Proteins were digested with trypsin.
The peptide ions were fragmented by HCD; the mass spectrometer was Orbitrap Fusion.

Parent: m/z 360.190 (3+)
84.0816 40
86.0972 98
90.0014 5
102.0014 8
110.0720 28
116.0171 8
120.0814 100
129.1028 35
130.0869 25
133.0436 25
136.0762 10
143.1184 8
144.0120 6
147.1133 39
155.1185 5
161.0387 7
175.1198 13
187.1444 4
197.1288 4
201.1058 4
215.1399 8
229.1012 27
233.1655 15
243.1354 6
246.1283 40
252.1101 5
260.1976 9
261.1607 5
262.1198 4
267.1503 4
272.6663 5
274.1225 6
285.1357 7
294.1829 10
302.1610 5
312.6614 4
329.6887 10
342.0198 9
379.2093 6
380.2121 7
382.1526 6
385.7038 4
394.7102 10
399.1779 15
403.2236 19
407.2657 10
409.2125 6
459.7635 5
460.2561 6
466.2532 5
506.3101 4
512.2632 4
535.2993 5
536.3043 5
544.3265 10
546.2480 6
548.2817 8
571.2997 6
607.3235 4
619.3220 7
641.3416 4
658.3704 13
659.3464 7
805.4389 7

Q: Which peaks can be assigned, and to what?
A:
imm(F): 120.0814
imm(L/I): 86.0972
imm(K-NH3): 84.0816
a(2)+: 246.1283
y(1)+: 147.1133
y(1)-H2O+: 129.1028
imm(H): 110.0720
y(1)-NH3+: 130.0869
a(1)+: 133.0436
y(6)++: 403.2236
internal-LF-CO: 233.1655
internal-FNH: 399.1779
y(5)+: 658.3704
y(3)+: 407.2657
y(5)++: 329.6887
y(4)+: 544.3265
y(6)-NH3++: 394.7102
y(2)+: 260.1976
internal-HF: 285.1357
y(6)+: 805.4389
internal-FNHF: 546.2480
b(2)+: 274.1225
internal-NH: 252.1101
y(7)++: 459.7635
internal-LF: 261.1607
y(4)++: 272.6663
internal-LFNH: 512.2632
internal-FN: 262.1198
y(5)-NH3+: 641.3416

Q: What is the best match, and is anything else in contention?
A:
  C[Carbamidomethyl]LFNHFLK, probability 99%